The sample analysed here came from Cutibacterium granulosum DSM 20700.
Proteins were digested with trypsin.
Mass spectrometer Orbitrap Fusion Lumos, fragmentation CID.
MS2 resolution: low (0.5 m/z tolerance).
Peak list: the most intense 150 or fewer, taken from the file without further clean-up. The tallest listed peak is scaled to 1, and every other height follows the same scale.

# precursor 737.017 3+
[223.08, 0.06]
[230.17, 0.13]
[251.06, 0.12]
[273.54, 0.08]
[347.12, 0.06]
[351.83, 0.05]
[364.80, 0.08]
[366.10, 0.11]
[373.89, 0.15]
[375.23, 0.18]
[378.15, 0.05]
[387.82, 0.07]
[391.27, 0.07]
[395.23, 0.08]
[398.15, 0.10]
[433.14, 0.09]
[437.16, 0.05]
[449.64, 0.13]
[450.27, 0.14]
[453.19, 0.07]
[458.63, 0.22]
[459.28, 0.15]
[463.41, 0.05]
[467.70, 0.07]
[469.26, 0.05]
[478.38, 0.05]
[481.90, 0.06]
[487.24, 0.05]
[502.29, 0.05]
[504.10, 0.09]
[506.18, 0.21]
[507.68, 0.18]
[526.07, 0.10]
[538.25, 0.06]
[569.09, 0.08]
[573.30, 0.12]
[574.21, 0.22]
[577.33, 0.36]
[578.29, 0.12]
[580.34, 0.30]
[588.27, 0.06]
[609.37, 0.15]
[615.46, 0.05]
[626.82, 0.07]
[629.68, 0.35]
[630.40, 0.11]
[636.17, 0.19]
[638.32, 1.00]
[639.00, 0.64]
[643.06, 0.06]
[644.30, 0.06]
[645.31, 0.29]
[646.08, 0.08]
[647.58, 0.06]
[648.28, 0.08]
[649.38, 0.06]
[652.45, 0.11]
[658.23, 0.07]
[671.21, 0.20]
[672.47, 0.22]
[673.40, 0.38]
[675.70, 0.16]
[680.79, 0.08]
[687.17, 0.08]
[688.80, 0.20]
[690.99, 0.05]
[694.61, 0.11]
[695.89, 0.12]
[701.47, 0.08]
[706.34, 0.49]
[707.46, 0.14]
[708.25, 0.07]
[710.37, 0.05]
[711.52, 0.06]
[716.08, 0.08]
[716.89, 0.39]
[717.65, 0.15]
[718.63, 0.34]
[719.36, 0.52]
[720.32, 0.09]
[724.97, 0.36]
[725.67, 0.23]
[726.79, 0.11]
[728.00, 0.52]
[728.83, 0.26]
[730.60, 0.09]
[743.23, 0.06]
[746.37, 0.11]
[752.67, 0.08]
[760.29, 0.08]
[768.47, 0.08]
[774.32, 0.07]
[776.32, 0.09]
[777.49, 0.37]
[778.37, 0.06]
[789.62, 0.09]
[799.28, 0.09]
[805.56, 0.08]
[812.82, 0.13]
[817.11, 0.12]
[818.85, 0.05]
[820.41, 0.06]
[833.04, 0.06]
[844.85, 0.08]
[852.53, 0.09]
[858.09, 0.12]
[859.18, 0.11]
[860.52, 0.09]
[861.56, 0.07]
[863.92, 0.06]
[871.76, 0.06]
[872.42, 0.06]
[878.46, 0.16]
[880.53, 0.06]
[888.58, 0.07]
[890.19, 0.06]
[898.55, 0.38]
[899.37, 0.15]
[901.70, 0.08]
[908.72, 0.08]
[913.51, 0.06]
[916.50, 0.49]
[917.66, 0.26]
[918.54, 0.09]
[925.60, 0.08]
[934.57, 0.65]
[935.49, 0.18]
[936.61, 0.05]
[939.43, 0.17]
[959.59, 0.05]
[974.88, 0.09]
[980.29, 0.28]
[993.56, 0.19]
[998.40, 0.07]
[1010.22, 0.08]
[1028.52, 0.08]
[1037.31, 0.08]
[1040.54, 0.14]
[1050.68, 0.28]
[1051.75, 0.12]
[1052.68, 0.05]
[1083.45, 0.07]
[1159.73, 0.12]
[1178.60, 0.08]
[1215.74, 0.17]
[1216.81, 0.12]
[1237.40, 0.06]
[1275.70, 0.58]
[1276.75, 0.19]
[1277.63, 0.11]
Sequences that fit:
  HIN(deam)AHATSTPQGDTAEAMSIR (95%)
Backbone bonds with an ion: 17 of 20 | Neutral mass: 2208.029 Da | Order not fixed by the main ion series: H1-I2, S19-R21
Peak annotations: 251.06 is b2+ | 366.10 is b3+ | 373.89 is b7++ | 375.23 is y3+ | 437.16 is b4+ | 506.18 is y4+ | 526.07 is y10++ | 574.21 is b5+ | 577.33 is y5+ | 578.29 is y5+ isotope | 580.34 is b11++ | 638.32 is y12++ | 645.31 is b6+ | 688.80 is y13++ | 706.34 is y6+ | 707.46 is y6+ isotope | 716.89 is b14++ | 746.37 is b7+ | 777.49 is y7+ | 778.37 is y7+ isotope | 817.11 is b16++ | 852.53 is b17++ | 860.52 is y8-H2O+ | 878.46 is y8+ | 916.50 is b9-H2O+ | 917.66 is b9-H2O+ isotope | 934.57 is b9+ | 935.49 is b9+ isotope | 980.29 is y19++ | 993.56 is y9+ | 1050.68 is y10+ | 1051.75 is y10+ isotope | 1159.73 is b11+ | 1178.60 is y11+ | 1275.70 is y12+ | 1276.75 is y12+ isotope